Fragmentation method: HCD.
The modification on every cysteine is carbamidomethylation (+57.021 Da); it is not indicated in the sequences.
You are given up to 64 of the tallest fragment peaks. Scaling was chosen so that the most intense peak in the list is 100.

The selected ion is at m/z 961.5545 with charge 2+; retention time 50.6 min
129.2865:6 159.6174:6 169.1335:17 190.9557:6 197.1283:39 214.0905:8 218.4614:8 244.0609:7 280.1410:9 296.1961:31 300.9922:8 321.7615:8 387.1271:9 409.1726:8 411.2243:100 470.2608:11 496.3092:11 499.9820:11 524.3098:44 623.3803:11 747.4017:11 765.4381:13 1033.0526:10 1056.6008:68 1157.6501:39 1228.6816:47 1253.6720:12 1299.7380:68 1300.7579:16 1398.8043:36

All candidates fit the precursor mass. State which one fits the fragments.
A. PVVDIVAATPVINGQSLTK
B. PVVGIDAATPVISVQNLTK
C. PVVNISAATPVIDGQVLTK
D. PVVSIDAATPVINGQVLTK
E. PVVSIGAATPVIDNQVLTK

The answer is A. Matching b and y ions: 12 for A, 2 for B, 2 for C, 3 for D and 3 for E.

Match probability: 0.99
What each peak is: 169.13 a_2, 197.13 b_2, 296.20 b_3, 411.22 b_4, 496.31 a_5, 524.31 b_5, 623.38 b_6, 747.40 y_7, 765.44 b_8, 1056.60 y_10, 1157.65 y_11, 1228.68 y_12, 1299.74 y_13, 1398.80 y_14